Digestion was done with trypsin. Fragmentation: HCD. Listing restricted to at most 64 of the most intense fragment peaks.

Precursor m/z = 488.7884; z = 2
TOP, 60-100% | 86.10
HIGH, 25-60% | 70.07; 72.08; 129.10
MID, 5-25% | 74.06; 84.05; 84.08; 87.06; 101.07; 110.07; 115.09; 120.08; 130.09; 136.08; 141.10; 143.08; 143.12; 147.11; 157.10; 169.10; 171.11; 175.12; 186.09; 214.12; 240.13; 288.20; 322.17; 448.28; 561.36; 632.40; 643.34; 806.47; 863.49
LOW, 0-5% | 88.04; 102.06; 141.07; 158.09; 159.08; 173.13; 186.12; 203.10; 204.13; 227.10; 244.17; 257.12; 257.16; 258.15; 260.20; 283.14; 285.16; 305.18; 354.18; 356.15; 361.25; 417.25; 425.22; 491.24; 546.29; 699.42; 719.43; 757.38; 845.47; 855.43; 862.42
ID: LGSSAISTIK
Match probability: 0.99
Error: +2.2 ppm | Share of listed intensity explained: 41% | Measured neutral mass: 975.562 Da | Order taken from the database: none
Peak annotations: {"74.06": "immonium T", "84.08": "immonium K-NH3", "86.10": "immonium L/I", "129.10": "y1-H2O", "130.09": "y1-NH3", "143.12": "a2", "147.11": "y1", "171.11": "b2", "240.13": "b3-H2O", "258.15": "b3", "260.20": "y2", "361.25": "y3", "448.28": "y4", "561.36": "y5", "632.40": "y6", "719.43": "y7", "806.47": "y8", "845.47": "y9-H2O", "863.49": "y9"}